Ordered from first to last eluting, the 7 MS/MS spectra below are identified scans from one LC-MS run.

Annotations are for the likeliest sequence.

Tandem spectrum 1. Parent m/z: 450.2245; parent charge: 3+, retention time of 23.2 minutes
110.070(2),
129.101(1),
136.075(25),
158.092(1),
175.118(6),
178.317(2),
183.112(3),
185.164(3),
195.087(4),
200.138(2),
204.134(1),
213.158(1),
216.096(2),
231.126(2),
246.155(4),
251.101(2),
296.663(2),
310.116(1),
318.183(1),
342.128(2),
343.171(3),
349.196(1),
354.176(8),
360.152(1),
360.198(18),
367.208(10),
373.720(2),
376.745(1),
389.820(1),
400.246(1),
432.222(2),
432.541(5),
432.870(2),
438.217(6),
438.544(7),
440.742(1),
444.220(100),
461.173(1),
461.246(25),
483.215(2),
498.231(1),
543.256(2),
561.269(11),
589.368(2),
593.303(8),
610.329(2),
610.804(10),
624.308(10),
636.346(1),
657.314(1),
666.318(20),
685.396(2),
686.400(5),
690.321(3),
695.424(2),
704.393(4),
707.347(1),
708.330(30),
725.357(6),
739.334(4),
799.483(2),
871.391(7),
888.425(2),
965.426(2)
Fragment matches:
| m/z | ion |
|---|---|
| 136.08 | imm Y |
| 158.09 | y1-NH3 |
| 175.12 | y1 |
| 200.14 | a2 |
| 216.10 | TN internal |
| 231.13 | y4^2 |
| 246.16 | y2 |
| 296.66 | b5-H2O^2 |
| 342.13 | PED internal |
| 343.17 | y3-NH3 |
| 354.18 | b6-H2O^2 |
| 360.20 | y3 |
| 367.21 | b3-NH3 |
| 444.22 | precursor-H2O^3 |
| 461.25 | y4 |
| 483.22 | y8^2 |
| 498.23 | RPED internal |
| 543.26 | b9-H2O^2 |
| 561.27 | y9^2 |
| 593.30 | b5-NH3 |
| 610.33 | b5 |
| 610.80 | y10^2 |
| 624.31 | y5 |
| 707.35 | b6-H2O |
| 708.33 | b6-NH3 |
| 725.36 | b6 |
| 739.33 | y6 |
| 871.39 | b7-NH3 |
| 888.43 | b7 |
| 965.43 | y8 |
Peptide call: QVRPEDYTNAR (prob. 99%)
Intensity explained: 76%; Measured neutral mass: 1347.652 Da

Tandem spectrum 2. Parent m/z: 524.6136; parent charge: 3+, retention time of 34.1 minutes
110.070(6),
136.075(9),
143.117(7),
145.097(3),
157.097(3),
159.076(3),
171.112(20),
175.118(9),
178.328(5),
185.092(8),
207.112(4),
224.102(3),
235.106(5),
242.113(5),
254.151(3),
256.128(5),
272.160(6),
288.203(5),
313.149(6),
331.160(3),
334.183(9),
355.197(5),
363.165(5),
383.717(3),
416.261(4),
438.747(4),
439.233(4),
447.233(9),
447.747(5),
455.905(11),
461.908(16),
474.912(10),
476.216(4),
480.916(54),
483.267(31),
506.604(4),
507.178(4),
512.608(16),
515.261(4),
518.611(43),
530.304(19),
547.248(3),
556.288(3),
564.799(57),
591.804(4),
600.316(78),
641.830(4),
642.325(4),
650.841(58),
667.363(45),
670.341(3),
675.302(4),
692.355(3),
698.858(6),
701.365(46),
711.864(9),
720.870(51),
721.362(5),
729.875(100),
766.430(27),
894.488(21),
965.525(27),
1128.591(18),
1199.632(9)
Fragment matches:
| m/z | ion |
|---|---|
| 110.07 | imm H |
| 136.08 | imm Y |
| 143.12 | a2 |
| 159.08 | GT internal |
| 171.11 | b2 |
| 175.12 | y1 |
| 207.11 | AY-CO internal |
| 235.11 | AY internal |
| 254.15 | b3-H2O |
| 272.16 | b3 |
| 288.20 | y2 |
| 331.16 | GTTA internal |
| 334.18 | y5^2 |
| 355.20 | b4-H2O |
| 363.17 | YAQ internal |
| 383.72 | y6^2 |
| 416.26 | y3 |
| 439.23 | y7-NH3^2 |
| 447.75 | y7^2 |
| 483.27 | y8^2 |
| 518.61 | precursor-H2O^3 |
| 530.30 | y4 |
| 556.29 | y9-NH3^2 |
| 564.80 | y9^2 |
| 591.80 | y10-NH3^2 |
| 600.32 | y10^2 |
| 641.83 | y11-H2O^2 |
| 642.33 | y11-NH3^2 |
| 650.84 | y11^2 |
| 667.36 | y5 |
| 692.36 | y12-H2O^2 |
| 701.37 | y12^2 |
| 720.87 | y13-H2O^2 |
| 721.36 | y13-NH3^2 |
| 729.88 | y13^2 |
| 766.43 | y6 |
| 894.49 | y7 |
| 965.53 | y8 |
| 1128.59 | y9 |
| 1199.63 | y10 |
Peptide call: IGTTAYAQVHNQIR (prob. 99%)
Intensity explained: 79%; Measured neutral mass: 1570.819 Da

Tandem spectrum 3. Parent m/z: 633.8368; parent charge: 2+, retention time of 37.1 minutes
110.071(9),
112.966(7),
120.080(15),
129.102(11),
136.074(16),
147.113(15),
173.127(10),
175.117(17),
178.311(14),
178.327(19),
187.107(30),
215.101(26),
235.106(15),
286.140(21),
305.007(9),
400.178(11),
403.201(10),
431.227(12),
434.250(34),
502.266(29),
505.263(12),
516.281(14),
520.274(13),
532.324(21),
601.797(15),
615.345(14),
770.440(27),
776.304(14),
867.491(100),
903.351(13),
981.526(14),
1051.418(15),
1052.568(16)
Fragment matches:
| m/z | ion |
|---|---|
| 129.10 | y1-H2O |
| 147.11 | y1 |
| 187.11 | a2 |
| 215.10 | b2 |
| 286.14 | b3 |
| 400.18 | b4 |
| 434.25 | y9^2 |
| 770.44 | y8 |
| 867.49 | y9 |
| 981.53 | y10 |
| 1052.57 | y11 |
Peptide call: DVANPGPSTAPLK (prob. 90%)
Intensity explained: 49%; Measured neutral mass: 1265.659 Da

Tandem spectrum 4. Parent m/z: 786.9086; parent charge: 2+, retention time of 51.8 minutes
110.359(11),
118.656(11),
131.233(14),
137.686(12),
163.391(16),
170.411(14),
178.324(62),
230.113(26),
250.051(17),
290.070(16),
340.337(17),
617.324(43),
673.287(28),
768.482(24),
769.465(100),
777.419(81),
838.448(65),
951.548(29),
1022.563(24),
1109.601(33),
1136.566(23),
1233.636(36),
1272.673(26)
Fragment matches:
| m/z | ion |
|---|---|
| 230.11 | b3 |
| 838.45 | y7 |
| 951.55 | y8 |
| 1022.56 | y9 |
| 1109.60 | y10 |
| 1272.67 | y11 |
Peptide call: SAAAYSALGIVEHQR (prob. 90%)
Intensity explained: 28%; Measured neutral mass: 1571.803 Da

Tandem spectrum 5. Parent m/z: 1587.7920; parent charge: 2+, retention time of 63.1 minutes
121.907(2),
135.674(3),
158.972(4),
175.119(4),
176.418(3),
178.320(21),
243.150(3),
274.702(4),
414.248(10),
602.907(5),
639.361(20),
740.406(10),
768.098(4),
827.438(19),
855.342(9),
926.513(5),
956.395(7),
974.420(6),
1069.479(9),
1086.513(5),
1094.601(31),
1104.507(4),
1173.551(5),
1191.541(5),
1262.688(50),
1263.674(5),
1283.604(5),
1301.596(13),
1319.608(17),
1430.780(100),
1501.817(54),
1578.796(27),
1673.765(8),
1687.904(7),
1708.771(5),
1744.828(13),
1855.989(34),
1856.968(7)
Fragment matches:
| m/z | ion |
|---|---|
| 175.12 | y1 |
| 414.25 | y4 |
| 639.36 | y6 |
| 740.41 | y7 |
| 827.44 | y8 |
| 926.51 | y9 |
| 974.42 | b11-NH3 |
| 1086.51 | b12-H2O |
| 1094.60 | y11 |
| 1104.51 | b12 |
| 1173.55 | b13-H2O |
| 1191.54 | b13 |
| 1262.69 | y13 |
| 1263.67 | y26-H2O^2 |
| 1301.60 | b14-H2O |
| 1319.61 | b14 |
| 1430.78 | y15 |
| 1501.82 | y16 |
| 1578.80 | precursor-H2O^2 |
| 1673.77 | b17 |
| 1687.90 | y17 |
| 1744.83 | b18 |
| 1855.99 | y19 |
Peptide call: QGEATSGSTATLSQPAWAPAPAPAVSTPQPAAR (prob. 90%)
Intensity explained: 83%; Measured neutral mass: 3173.569 Da

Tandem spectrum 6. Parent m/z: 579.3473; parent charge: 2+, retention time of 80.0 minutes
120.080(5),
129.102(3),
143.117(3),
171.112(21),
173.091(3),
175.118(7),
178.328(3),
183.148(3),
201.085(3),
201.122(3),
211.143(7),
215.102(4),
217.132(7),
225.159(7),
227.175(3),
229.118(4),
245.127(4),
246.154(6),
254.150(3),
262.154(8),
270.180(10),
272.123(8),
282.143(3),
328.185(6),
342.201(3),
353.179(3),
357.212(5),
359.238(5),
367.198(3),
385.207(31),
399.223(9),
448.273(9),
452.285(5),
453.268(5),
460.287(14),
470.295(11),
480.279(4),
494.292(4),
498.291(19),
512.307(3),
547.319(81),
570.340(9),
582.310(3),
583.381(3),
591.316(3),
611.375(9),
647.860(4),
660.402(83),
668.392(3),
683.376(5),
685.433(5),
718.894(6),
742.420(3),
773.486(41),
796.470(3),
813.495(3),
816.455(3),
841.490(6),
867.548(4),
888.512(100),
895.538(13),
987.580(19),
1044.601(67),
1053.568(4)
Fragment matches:
| m/z | ion |
|---|---|
| 143.12 | a2 |
| 171.11 | b2 |
| 175.12 | y1 |
| 201.12 | LS internal |
| 215.10 | VD internal |
| 227.18 | LL internal |
| 229.12 | DL internal |
| 246.15 | y2 |
| 270.18 | b3 |
| 272.12 | GVD internal |
| 328.19 | VDL internal |
| 342.20 | DLL internal |
| 357.21 | a4 |
| 359.24 | y3 |
| 367.20 | b4-H2O |
| 385.21 | b4 |
| 460.29 | y4 |
| 470.30 | a5 |
| 480.28 | b5-H2O |
| 494.29 | y9^2 |
| 498.29 | b5 |
| 547.32 | y5 |
| 570.34 | precursor-H2O^2 |
| 583.38 | a6 |
| 611.38 | b6 |
| 660.40 | y6 |
| 773.49 | y7 |
| 888.51 | y8 |
| 987.58 | y9 |
| 1044.60 | y10 |
Peptide call: IGVDLLSTIAR (prob. 99%)
Intensity explained: 79%; Measured neutral mass: 1156.680 Da

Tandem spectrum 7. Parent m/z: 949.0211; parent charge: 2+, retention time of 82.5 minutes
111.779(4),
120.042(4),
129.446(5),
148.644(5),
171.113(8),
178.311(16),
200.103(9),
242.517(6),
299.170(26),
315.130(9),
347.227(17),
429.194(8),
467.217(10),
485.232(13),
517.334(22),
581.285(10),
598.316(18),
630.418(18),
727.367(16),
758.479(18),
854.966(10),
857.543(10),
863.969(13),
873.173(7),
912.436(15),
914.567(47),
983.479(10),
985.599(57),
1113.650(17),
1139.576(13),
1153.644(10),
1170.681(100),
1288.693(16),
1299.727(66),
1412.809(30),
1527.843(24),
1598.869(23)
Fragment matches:
| m/z | ion |
|---|---|
| 171.11 | b2 |
| 200.10 | AQ internal |
| 299.17 | b3 |
| 315.13 | QAD internal |
| 347.23 | y3 |
| 429.19 | ADLE internal |
| 467.22 | b5-H2O |
| 485.23 | b5 |
| 517.33 | y5 |
| 581.29 | b6-NH3 |
| 598.32 | b6 |
| 630.42 | y6 |
| 727.37 | b7 |
| 758.48 | y7 |
| 854.97 | y17-H2O^2 |
| 857.54 | y8 |
| 863.97 | y17^2 |
| 912.44 | b9 |
| 914.57 | y9 |
| 983.48 | b10 |
| 985.60 | y10 |
| 1113.65 | y11 |
| 1139.58 | b12 |
| 1153.64 | y12-NH3 |
| 1170.68 | y12 |
| 1299.73 | y13 |
| 1412.81 | y14 |
| 1527.84 | y15 |
| 1598.87 | y16 |
Peptide call: VAQADLEGQAGVQLGLTVK (prob. 99%)
Intensity explained: 91%; Measured neutral mass: 1896.028 Da

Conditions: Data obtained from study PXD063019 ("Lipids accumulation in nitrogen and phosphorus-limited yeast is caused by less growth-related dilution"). The study covers Yarrowia lipolytica and Rhodotorula toruloides. Recorded for this sample: strain: IFO0880; material: cells; method: label-free data-dependent acquisition, Orbitrap Fusion Lumos. Digestion protease: trypsin. Tandem mass spectra were obtained by HCD.